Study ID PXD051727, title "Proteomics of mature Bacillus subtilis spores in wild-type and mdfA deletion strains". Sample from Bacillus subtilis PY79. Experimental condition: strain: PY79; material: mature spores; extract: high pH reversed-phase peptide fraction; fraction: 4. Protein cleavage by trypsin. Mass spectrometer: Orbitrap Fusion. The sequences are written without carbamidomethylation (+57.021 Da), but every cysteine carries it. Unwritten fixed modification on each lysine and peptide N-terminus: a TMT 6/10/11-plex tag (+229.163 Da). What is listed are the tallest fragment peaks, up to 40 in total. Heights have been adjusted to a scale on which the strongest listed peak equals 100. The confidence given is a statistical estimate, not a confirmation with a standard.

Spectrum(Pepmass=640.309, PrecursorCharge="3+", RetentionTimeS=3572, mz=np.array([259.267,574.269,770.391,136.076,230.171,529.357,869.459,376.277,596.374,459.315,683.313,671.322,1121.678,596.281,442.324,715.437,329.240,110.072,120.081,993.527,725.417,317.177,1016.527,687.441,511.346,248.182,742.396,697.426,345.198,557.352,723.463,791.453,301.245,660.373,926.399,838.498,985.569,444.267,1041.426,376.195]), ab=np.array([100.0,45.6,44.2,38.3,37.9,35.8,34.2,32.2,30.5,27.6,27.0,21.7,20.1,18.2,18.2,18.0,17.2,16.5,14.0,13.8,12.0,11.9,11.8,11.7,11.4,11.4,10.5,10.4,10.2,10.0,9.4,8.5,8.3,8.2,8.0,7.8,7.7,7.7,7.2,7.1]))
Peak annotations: 376.195 [y3], 596.281 [y5], 683.313 [y6], 926.399 [y8], 1041.426 [y9], 329.240 [b1], 442.324 [b2], 529.357 [b3], 715.437 [b4], 993.527 [b6], 511.346 [b3-H2O], 697.426 [b4-H2O], 301.245 [a1], 687.441 [a4], 136.076 [imm Y], 230.171 [cleaved tag]
Proposed sequence: VISWYDNESGYSNR, 99%
Modified residues: only the fixed ones | Molecular formula: C82[13C]4H124N21[15N]O28 | Monoisotopic mass: 1917.9060 Da | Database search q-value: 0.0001 | Protein: Glyceraldehyde-3-phosphate dehydrogenase 1 (gapA, P09124) | Taxon: Bacillus subtilis | Observed mass: 1917.905 Da | Stretches of unproven order: N7-E8, G10-Y11, S12-R14
Probably co-isolated: DNDPVVFLEHM[Oxidation]K (3+), giving 376.277 [y1], 574.269 [b3], 660.373 [y3], 671.322 [b4], 770.391 [b5], 869.459 [b6], 1016.527 [b7]